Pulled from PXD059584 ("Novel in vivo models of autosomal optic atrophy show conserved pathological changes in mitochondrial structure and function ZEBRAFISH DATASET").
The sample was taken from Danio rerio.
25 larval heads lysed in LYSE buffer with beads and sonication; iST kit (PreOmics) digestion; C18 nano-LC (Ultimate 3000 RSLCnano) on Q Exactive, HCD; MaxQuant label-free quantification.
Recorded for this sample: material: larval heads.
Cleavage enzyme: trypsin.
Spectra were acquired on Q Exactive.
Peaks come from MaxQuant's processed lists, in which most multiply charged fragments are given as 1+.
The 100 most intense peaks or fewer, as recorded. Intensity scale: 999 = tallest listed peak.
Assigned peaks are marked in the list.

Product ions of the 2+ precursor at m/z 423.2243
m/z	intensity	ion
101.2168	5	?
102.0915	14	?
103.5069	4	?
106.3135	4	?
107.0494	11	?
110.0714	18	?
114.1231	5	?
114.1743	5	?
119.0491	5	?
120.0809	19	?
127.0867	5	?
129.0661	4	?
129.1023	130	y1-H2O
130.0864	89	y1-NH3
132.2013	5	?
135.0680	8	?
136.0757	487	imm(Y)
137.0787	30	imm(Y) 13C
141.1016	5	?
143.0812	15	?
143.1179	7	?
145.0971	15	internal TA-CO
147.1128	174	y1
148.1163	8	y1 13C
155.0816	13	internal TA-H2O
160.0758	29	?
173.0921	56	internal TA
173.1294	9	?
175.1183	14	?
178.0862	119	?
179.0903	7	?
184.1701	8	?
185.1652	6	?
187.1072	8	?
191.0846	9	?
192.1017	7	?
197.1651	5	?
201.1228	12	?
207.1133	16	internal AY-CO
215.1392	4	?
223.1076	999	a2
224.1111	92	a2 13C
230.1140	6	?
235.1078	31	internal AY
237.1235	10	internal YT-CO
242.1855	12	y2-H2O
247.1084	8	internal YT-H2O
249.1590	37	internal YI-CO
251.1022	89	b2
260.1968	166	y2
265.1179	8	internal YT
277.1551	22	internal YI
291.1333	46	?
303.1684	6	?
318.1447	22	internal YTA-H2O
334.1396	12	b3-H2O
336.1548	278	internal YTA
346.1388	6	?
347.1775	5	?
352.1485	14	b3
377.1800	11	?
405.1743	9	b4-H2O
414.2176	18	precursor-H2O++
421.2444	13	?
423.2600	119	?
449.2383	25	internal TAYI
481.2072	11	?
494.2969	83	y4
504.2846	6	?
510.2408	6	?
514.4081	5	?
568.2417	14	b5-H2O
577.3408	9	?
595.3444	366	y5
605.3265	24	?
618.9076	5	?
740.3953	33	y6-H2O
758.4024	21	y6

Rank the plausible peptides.
SYTAYIK (confidence 95%)

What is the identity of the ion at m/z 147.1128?
The ion at m/z 147.1128 is y1, corresponding to the last residue (K), charge 1+.

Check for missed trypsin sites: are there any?
No missed sites.

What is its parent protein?
Translationally-controlled tumor protein homolog (tpt1, Q9DGK4), residues 86 to 92.

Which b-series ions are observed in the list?
b2 and b3.